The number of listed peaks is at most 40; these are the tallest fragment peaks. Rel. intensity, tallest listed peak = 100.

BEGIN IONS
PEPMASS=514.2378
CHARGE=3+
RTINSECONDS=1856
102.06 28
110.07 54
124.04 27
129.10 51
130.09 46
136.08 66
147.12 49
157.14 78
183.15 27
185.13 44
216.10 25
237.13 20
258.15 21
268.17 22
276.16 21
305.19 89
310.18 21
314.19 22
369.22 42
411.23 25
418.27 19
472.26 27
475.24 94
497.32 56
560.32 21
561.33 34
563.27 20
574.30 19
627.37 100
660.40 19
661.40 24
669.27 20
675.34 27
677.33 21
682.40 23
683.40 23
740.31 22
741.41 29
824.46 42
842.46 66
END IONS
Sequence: none found
Measured neutral mass: 1539.692 Da

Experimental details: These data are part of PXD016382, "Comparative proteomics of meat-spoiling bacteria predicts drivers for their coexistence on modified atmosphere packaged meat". The sample: material: bacterial cells; medium: meat simulation medium; time: exponential growth phase. Digestion: trypsin. These are HCD spectra acquired on Q Exactive HF-X.